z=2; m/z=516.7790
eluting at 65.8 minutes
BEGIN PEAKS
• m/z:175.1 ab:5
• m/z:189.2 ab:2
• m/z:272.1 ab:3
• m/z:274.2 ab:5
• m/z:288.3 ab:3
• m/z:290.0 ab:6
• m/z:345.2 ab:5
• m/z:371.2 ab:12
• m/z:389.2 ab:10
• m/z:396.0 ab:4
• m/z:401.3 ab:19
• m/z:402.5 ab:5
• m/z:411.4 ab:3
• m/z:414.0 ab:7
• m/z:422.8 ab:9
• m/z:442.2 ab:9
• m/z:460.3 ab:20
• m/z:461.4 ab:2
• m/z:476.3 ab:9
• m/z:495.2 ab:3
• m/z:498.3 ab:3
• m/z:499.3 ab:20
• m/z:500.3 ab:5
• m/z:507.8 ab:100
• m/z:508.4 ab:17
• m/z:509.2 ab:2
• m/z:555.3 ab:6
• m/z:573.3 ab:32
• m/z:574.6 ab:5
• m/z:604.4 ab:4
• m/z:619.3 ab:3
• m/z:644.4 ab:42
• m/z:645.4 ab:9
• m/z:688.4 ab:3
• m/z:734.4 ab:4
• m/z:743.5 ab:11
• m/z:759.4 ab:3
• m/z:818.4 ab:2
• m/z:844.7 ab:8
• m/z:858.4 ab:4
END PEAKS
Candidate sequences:
1) GMTVAIDAVR	99%
Modifications: none; Mass error: +0.1 ppm; Cleavages seen: 7 of 9; Protein: Pyruvate carboxylase (HNR31_000896, A0A7V9Z4Z8); Residues: 656-665; Measured neutral mass: 1031.543 Da; Stretches of unproven order: G1-M2, I6-D7
Peak identities:
BEGIN PEAKS
• m/z:175.1 ab:5 ion:y1
• m/z:189.2 ab:2 ion:b2
• m/z:272.1 ab:3 ion:b3-H2O
• m/z:274.2 ab:5 ion:y2
• m/z:288.3 ab:3 ion:?
• m/z:290.0 ab:6 ion:b3
• m/z:345.2 ab:5 ion:y3
• m/z:371.2 ab:12 ion:b4-H2O
• m/z:389.2 ab:10 ion:b4
• m/z:396.0 ab:4 ion:?
• m/z:401.3 ab:19 ion:?
• m/z:402.5 ab:5 ion:?
• m/z:411.4 ab:3 ion:?
• m/z:414.0 ab:7 ion:?
• m/z:422.8 ab:9 ion:y8++
• m/z:442.2 ab:9 ion:b5-H2O
• m/z:460.3 ab:20 ion:y4 or b5
• m/z:461.4 ab:2 ion:?
• m/z:476.3 ab:9 ion:?
• m/z:495.2 ab:3 ion:?
• m/z:498.3 ab:3 ion:?
• m/z:499.3 ab:20 ion:?
• m/z:500.3 ab:5 ion:?
• m/z:507.8 ab:100 ion:p-H2O++
• m/z:508.4 ab:17 ion:?
• m/z:509.2 ab:2 ion:?
• m/z:555.3 ab:6 ion:?
• m/z:573.3 ab:32 ion:y5
• m/z:574.6 ab:5 ion:?
• m/z:604.4 ab:4 ion:?
• m/z:619.3 ab:3 ion:?
• m/z:644.4 ab:42 ion:y6
• m/z:645.4 ab:9 ion:y6 iso1
• m/z:688.4 ab:3 ion:b7
• m/z:734.4 ab:4 ion:?
• m/z:743.5 ab:11 ion:y7
• m/z:759.4 ab:3 ion:b8
• m/z:818.4 ab:2 ion:?
• m/z:844.7 ab:8 ion:y8
• m/z:858.4 ab:4 ion:b9
END PEAKS

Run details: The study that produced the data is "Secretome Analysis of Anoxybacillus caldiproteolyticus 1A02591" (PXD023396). The analysed material came from Thermaerobacillus caldiproteolyticus. Conditions of this sample: strain: 1A02591; material: culture supernatant (secretome); medium: casein medium (0.3% casein, 0.2% yeast extract, artificial seawater, pH 7.5); time: 12 h growth at 55°C; extract: TCA/acetone precipitated proteins, trypsin digest; genome: JAEILW000000000. Enzyme: trypsin. The peptide ions were fragmented by CID; the mass spectrometer was LTQ Orbitrap Elite. Fragment masses are of low resolution, good to about 0.5 m/z.